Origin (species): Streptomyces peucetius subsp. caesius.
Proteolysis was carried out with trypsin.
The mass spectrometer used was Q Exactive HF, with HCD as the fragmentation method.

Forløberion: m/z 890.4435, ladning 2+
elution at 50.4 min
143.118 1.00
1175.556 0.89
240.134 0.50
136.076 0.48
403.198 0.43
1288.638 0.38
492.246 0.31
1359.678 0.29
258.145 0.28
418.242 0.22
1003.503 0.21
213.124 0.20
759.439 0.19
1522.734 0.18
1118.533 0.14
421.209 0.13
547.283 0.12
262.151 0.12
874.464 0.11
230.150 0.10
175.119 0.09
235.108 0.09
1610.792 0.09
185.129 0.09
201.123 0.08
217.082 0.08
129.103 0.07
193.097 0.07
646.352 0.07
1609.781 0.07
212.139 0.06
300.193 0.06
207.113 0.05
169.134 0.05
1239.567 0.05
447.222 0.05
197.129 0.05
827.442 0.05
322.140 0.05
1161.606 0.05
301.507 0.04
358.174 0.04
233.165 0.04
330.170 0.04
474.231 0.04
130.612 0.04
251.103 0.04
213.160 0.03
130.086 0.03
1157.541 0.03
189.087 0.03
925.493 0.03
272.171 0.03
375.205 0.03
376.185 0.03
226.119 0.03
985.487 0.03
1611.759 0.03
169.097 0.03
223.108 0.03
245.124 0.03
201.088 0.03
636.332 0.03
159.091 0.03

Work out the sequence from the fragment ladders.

For precursor m/z 890.4435 and charge 2+: neutral mass 1778.872 Da.

With water plus a proton (19.018) as the starting point, the y ladder from the C-terminus reads:
y1 175.119: +156.101 = R
y2 262.151: +87.032 = S
y? 418.242: +156.091 = a mass that would fit R, or G + V
y? 547.283: +129.041 = E
y? 646.352: +99.069 = V
y? 759.439: +113.087 = L/I
y? 874.464: +115.025 = D
y? 1003.503: +129.039 = E
y? 1118.533: +115.030 = D
y? 1175.556: +57.023 = G
y? 1288.638: +113.082 = L/I
y? 1359.678: +71.040 = A
y? 1522.734: +163.056 = Y
y? 1609.781: +87.047 = S
The last y ion falls 170.10 short of MH+, which corresponds to L/I with the terminal +57.02

Series: b; read from: N-terminus; start: a proton (1.007):
b2 258.145: +257.138 = a mass that would fit E + K, or R + T
b3 421.209: +163.064 = Y
b4 492.246: +71.037 = A

From these steps alone: (cam)-LSYALGDEDLVE<156.091>SR. L stands for leucine or isoleucine, which have the same mass.

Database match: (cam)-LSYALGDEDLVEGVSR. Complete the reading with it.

The gap of 156.091 is GV, calculated 156.090.
The peptide's calculated mass is 1778.869 Da.

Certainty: 85%
Fragment assignments: 136.076 Y immonium, 143.118 a1, 175.119 y1, 185.129 internal AL, 207.113 internal YA-CO, 213.160 internal LV, 223.108 internal SY-CO, 230.150 a2, 235.108 internal YA, 240.134 b2-H2O, 245.124 y2-NH3, 251.103 internal SY, 258.145 b2, 262.151 y2, 322.140 internal SYA, 403.198 b3-H2O, 418.242 y4, 421.209 b3, 474.231 b4-H2O, 492.246 b4, 547.283 y5, 646.352 y6, 759.439 y7, 874.464 y8, 985.487 y9-H2O, 1003.503 y9, 1118.533 y10, 1157.541 y11-H2O, 1175.556 y11, 1288.638 y12, 1359.678 y13, 1522.734 y14, 1609.781 y15, 1610.792 y15 M+1